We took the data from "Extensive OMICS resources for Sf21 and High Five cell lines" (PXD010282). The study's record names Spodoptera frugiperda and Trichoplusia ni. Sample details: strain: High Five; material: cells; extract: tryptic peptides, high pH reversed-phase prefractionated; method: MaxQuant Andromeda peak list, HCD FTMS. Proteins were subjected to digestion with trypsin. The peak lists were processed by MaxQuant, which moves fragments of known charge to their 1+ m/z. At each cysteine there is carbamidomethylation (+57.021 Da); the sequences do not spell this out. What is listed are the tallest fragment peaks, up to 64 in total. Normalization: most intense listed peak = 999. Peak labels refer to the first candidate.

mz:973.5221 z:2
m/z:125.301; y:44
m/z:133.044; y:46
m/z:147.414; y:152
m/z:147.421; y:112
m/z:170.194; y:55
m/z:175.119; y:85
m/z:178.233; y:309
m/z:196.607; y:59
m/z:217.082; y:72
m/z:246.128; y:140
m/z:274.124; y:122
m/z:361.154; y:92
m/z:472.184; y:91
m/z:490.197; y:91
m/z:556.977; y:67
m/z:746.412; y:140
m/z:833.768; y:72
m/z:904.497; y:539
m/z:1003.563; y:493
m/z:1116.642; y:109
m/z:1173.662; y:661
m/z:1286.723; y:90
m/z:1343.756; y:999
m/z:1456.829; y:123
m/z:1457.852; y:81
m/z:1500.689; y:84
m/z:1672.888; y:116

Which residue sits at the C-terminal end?
Arginine (R)

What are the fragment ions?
{"y(1)": 175.119, "y(8)": 746.412, "y(10)": 904.497, "y(11)": 1003.563, "y(12)": 1116.642, "y(13)": 1173.662, "y(14)": 1286.723, "y(15)": 1343.756, "y(16)": 1456.829, "b(2)": 274.124, "b(3)": 361.154, "b(4)": 490.197, "b(4)-18": 472.184, "a(1)": 133.044, "a(2)": 246.128, "int SE": 217.082}

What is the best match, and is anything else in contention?
CLSEIGLGLVASGGTATALR - very likely

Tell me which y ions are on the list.
y1, y8, y10, y11, y12, y13, y14, y15 and y16.

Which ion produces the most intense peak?
The ion at m/z 1343.756 is y(15), corresponding to the last 15 residues (GLGLVASGGTATALR), charge 1+.